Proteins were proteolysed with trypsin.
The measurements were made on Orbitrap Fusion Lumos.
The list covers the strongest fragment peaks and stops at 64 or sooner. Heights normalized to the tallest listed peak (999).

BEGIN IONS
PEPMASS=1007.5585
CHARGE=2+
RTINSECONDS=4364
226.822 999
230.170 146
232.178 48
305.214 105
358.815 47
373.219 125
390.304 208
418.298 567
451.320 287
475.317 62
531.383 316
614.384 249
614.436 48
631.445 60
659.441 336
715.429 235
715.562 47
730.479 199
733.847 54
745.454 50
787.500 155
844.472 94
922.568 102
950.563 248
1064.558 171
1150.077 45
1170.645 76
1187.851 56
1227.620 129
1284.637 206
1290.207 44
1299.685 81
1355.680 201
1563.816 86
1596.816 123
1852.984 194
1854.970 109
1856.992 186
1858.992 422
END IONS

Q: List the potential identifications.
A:
#1 [TMTpro]-LLQAGYGYETYK[TMTpro] (near certain, 99%)

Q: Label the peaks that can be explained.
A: 305.21 is intact tag, 390.30 is a1, 418.30 is b1, 451.32 is y1, 531.38 is b2, 614.38 is y2, 631.45 is a3, 659.44 is b3, 715.43 is y3, 730.48 is b4, 787.50 is b5, 844.47 is y4, 922.57 is a6, 950.56 is b6, 1064.56 is y6, 1170.65 is b8, 1227.62 is y7, 1284.64 is y8, 1299.69 is b9, 1355.68 is y9, 1596.82 is y11

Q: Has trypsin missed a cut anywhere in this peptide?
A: Missed sites: 0.

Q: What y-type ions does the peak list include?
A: y1, y2, y3, y4, y6, y7, y8, y9 and y11.

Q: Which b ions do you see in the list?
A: b1, b2, b3, b4, b5, b6, b8 and b9.

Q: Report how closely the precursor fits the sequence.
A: The computed m/z is 1007.5607; the error is therefore -2.2 ppm.